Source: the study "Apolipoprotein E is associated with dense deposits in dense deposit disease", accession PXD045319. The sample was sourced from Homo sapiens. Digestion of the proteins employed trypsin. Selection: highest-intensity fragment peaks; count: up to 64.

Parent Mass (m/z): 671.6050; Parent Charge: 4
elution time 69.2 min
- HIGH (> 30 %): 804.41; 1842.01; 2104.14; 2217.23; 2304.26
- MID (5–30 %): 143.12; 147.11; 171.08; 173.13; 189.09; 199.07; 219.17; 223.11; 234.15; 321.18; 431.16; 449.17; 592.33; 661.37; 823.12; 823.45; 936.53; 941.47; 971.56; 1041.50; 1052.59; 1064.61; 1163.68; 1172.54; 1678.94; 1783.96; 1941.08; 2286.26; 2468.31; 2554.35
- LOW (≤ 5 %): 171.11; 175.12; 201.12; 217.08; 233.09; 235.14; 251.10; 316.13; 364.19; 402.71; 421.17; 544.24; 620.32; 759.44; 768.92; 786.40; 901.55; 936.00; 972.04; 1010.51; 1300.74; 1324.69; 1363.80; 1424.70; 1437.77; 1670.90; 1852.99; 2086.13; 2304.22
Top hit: ESYSIYIYKVLK(+27.99)QVHPDTGISSK, 0.85
Precursor error: +0.2 ppm | Share of listed intensity explained: 69% | Bond coverage: 15 of 22 | Measured neutral mass: 2682.391 Da | Order not shown by the fragments: I7-K9, K12-V14, P16-D17, T18-I20
Assignments: 2104.14 is y18+, 2304.26 is y20+, 804.41 is y8+, 2217.23 is y19+, 1941.08 is y17+, 143.12 is internal GI-CO, 941.47 is y9+, 223.11 is internal SY-CO, 173.13 is internal SI-CO, 147.11 is y1+, 449.17 is b4-H2O+, 592.33 is y6+, 189.09 is a2+, 321.18 is y3+, 2286.26 is y20-H2O+, 234.15 is y2+, 199.07 is b2-H2O+, 1052.59 is y18++, 2554.35 is y22+, 1437.77 is y13+, 768.92 is y14++, 364.19 is internal YSI, 251.10 is internal SY, 2086.13 is y18-H2O+, 786.40 is y8-H2O+, 171.11 is internal GI, 233.09 is internal SY-H2O, 217.08 is b2+, 402.71 is y8++, 201.12 is internal SI, 1324.69 is y12+